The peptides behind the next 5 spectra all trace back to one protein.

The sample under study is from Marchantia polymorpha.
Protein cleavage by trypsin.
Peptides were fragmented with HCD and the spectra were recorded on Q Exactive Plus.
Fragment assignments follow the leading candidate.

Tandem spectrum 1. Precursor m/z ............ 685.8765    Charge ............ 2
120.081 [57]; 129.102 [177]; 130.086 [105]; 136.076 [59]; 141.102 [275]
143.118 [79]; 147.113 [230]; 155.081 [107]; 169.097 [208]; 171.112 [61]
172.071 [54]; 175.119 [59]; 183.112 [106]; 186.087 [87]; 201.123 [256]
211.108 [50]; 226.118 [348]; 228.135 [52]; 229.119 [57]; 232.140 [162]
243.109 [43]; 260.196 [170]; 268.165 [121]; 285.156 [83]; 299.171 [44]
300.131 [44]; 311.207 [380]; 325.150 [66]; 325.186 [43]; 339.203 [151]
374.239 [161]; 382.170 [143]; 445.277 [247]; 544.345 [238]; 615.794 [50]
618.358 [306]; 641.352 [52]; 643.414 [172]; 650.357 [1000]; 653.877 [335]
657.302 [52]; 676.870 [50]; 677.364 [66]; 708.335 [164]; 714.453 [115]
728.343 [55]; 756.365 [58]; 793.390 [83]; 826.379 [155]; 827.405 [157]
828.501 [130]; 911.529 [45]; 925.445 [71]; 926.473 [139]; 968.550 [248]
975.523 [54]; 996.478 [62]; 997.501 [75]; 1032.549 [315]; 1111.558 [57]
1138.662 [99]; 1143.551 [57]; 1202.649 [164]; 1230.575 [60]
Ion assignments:
* 129.102 = y_1-H2O
* 130.086 = y_1-NH3
* 141.102 = a_2
* 143.118 = int GL-CO
* 147.113 = y_1
* 155.081 = int PG
* 169.097 = b_2
* 171.112 = int GL
* 186.087 = int NA
* 226.118 = b_3
* 228.135 = int NL
* 260.196 = y_2
* 268.165 = int PGL
* 285.156 = int NAV
* 299.171 = int ANL
* 311.207 = a_4
* 325.186 = int PGLG
* 339.203 = b_4
* 374.239 = y_3
* 445.277 = y_4
* 544.345 = y_5
* 618.358 = y_13-CH4SO^2+
* 643.414 = y_6
* 650.357 = y_13^2+
* 653.877 = precursor-CH4SO^2+
* 657.302 = b_7
* 676.870 = precursor-H2O^2+
* 677.364 = precursor-NH3^2+
* 714.453 = y_7
* 728.343 = b_8
* 827.405 = b_9
* 828.501 = y_8
* 911.529 = y_9-CH4SO
* 926.473 = b_10
* 968.550 = y_10-CH4SO
* 975.523 = y_9
* 997.501 = b_11
* 1032.549 = y_10
* 1111.558 = b_12
* 1138.662 = y_12-CH4SO
* 1202.649 = y_12
Proposed peptide: APGLGM[Oxidation]NAVVANLK
Reliability: 99%
Close rivals: n/a
Likely also present: EVNGAGINASFAVHQDVDGR (3+, m/z 686.00): y_1 175.119, b_2 229.119, y_2 232.140, y_7 826.379, y_8 925.445, y_9 996.478, y_10 1143.551

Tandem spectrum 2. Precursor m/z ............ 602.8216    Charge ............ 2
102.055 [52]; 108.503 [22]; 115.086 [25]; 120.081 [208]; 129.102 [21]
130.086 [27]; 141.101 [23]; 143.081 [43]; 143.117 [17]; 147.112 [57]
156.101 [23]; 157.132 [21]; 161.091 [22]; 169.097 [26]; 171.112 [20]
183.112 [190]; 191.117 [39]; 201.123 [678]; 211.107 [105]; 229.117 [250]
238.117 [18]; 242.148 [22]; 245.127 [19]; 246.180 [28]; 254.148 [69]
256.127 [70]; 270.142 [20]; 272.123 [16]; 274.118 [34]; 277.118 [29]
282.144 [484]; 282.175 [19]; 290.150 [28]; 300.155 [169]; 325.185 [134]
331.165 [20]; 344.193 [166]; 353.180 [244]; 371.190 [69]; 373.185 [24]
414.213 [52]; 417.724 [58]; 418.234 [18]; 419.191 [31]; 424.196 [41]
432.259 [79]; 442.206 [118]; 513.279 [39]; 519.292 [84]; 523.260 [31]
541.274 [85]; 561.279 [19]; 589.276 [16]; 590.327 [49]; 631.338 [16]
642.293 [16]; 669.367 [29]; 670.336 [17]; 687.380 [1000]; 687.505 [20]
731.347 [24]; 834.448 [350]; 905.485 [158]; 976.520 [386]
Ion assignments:
* 102.055 = a_1
* 115.086 = int AA-CO
* 120.081 = imm. F
* 129.102 = y_1-H2O
* 130.086 = y_1-NH3
* 141.101 = int PA-CO
* 143.081 = int AA
* 143.117 = int VA-CO
* 147.112 = y_1
* 169.097 = int PA
* 171.112 = int VA
* 201.123 = a_2
* 211.107 = b_2-H2O
* 229.117 = b_2
* 238.117 = int PAS-H2O
* 242.148 = int VAA
* 245.127 = int FP
* 246.180 = y_2
* 256.127 = int PAS
* 274.118 = int SW
* 282.144 = b_3-H2O
* 290.150 = int AAF
* 300.155 = b_3
* 344.193 = y_6^2+
* 353.180 = b_4-H2O
* 371.190 = b_4
* 373.185 = int SWV
* 417.724 = y_7^2+
* 432.259 = y_3
* 442.206 = int PASW
* 519.292 = y_4
* 541.274 = int PASWV
* 590.327 = y_5
* 669.367 = y_6-H2O
* 687.380 = y_6
* 834.448 = y_7
* 905.485 = y_8
* 976.520 = y_9
Proposed peptide: EVAAFPASWVK
Reliability: 99%
Close rivals: n/a

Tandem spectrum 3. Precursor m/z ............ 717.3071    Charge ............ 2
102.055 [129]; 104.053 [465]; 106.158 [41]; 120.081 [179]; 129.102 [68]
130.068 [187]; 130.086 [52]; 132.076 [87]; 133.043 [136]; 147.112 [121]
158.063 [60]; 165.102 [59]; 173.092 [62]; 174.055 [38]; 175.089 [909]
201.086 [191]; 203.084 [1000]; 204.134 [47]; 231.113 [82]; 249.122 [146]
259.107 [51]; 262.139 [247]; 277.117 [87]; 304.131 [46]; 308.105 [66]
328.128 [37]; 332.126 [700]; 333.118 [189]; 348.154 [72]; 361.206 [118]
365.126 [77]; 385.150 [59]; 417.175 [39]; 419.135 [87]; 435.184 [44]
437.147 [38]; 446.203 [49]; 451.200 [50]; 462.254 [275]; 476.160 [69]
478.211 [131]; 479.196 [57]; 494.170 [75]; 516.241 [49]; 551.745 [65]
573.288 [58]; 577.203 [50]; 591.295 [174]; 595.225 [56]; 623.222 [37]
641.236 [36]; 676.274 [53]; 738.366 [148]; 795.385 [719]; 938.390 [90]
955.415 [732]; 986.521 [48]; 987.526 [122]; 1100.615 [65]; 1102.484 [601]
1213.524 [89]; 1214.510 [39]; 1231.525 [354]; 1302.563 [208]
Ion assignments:
* 102.055 = imm. E
* 104.053 = imm. M
* 120.081 = imm. F
* 129.102 = y_1-H2O
* 130.086 = y_1-NH3
* 133.043 = imm. C(cam)
* 147.112 = y_1
* 173.092 = int AE-CO
* 175.089 = a_2
* 201.086 = int AE
* 203.084 = b_2
* 249.122 = int EF-CO
* 259.107 = int EF-H2O
* 262.139 = y_2
* 277.117 = int EF
* 304.131 = a_3
* 308.105 = int FC[Carbamidomethyl]
* 332.126 = b_3
* 348.154 = int AEF
* 361.206 = y_3
* 365.126 = int FC[Carbamidomethyl]G
* 419.135 = int EFC[Carbamidomethyl]-H2O
* 435.184 = int GFET
* 437.147 = int EFC[Carbamidomethyl]
* 451.200 = a_4
* 462.254 = y_4
* 478.211 = y_8^2+
* 479.196 = b_4
* 494.170 = int EFC[Carbamidomethyl]G
* 551.745 = y_9^2+
* 573.288 = y_5-H2O
* 591.295 = y_5
* 738.366 = y_6
* 795.385 = y_7
* 938.390 = y_8-NH3
* 955.415 = y_8
* 1102.484 = y_9
* 1213.524 = y_10-H2O
* 1214.510 = y_10-NH3
* 1231.525 = y_10
* 1302.563 = y_11
Proposed peptide: MAEFC[Carbamidomethyl]GFETVDK
Reliability: 99%
Close rivals: n/a

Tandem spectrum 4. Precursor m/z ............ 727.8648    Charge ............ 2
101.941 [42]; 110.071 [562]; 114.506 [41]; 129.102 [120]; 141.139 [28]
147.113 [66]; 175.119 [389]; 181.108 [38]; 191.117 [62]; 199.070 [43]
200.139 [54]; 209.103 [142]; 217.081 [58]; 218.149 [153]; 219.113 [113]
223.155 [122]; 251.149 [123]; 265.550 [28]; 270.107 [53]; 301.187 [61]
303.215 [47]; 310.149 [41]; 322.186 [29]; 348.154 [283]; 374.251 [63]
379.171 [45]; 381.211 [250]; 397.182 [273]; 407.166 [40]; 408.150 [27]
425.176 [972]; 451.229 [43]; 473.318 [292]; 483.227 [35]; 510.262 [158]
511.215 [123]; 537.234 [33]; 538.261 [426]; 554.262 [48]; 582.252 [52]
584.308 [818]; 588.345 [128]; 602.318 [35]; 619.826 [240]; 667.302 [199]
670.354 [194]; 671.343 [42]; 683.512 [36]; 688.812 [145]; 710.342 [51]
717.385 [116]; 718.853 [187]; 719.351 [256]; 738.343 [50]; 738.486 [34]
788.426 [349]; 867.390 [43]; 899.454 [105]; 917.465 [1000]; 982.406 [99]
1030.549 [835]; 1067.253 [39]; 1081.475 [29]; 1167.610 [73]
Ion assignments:
* 110.071 = imm. H
* 175.119 = y_1
* 181.108 = int AH-CO
* 199.070 = b_2-H2O
* 200.139 = int AK
* 209.103 = int AH
* 217.081 = b_2
* 223.155 = int HI-CO
* 251.149 = int HI
* 270.107 = b_3-H2O
* 303.215 = y_2
* 310.149 = int TAH
* 322.186 = int AHI
* 374.251 = y_3
* 397.182 = a_4
* 407.166 = b_4-H2O
* 425.176 = b_4
* 451.229 = int AHIE
* 473.318 = y_4
* 510.262 = a_5
* 538.261 = b_5
* 584.308 = y_10^2+
* 588.345 = y_5
* 619.826 = y_11^2+
* 667.302 = b_6
* 670.354 = y_12^2+
* 710.342 = a_7
* 717.385 = y_6
* 718.853 = precursor-H2O^2+
* 719.351 = precursor-NH3^2+
* 738.343 = b_7
* 788.426 = y_7
* 867.390 = b_8
* 899.454 = y_8-H2O
* 917.465 = y_8
* 982.406 = b_9
* 1030.549 = y_9
* 1081.475 = b_10
* 1167.610 = y_10
Proposed peptide: DTAHIEAEDVAKR
Reliability: 99%
Close rivals: n/a

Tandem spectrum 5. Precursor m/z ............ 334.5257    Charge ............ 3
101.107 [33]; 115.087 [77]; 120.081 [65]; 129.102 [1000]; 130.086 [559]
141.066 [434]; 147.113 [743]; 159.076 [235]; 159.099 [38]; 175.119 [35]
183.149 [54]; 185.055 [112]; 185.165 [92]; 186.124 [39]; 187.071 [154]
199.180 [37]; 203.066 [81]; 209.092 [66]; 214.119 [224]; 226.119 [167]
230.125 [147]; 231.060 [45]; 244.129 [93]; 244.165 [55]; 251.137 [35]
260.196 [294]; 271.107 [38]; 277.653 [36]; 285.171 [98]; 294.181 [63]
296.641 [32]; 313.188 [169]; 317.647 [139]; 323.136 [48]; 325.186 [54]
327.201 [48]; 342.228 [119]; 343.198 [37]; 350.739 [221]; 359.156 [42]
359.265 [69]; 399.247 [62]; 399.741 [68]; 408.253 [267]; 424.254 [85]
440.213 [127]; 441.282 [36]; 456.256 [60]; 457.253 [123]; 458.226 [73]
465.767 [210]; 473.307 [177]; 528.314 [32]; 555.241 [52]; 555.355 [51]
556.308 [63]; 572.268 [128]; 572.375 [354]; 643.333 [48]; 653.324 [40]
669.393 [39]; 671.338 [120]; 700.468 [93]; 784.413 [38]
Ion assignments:
* 101.107 = imm. K
* 129.102 = y_1-H2O
* 130.086 = y_1-NH3
* 147.113 = y_1
* 159.076 = a_2
* 186.124 = int VN-CO
* 187.071 = b_2
* 203.066 = int DD-CO
* 214.119 = int VN
* 231.060 = int DD
* 244.129 = int DK
* 260.196 = y_2
* 313.188 = int VNV
* 327.201 = int NVL
* 342.228 = y_6-NH3^2+
* 343.198 = int DKV
* 350.739 = y_6^2+
* 359.156 = int DDK
* 359.265 = y_3
* 399.247 = y_7-H2O^2+
* 399.741 = y_7-NH3^2+
* 408.253 = y_7^2+
* 441.282 = int KVNV
* 457.253 = y_8-NH3^2+
* 458.226 = int DDKV
* 465.767 = y_8^2+
* 473.307 = y_4
* 555.355 = y_5-NH3
* 572.375 = y_5
* 700.468 = y_6
Proposed peptide: ADDKVNVLK
Reliability: 99%
Close rivals: n/a

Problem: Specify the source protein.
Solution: Glycine cleavage system P protein (AXG93_1062s1130, A0A176W5Y8).

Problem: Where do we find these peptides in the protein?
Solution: MAEFCGFETVDK (98-109), APGLGMNAVVANLK (261-274), DTAHIEAEDVAKR (901-913), ADDKVNVLK (967-975), EVAAFPASWVK (996-1006).

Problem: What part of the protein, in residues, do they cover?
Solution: 6% of the sequence (59 out of 1043 residues).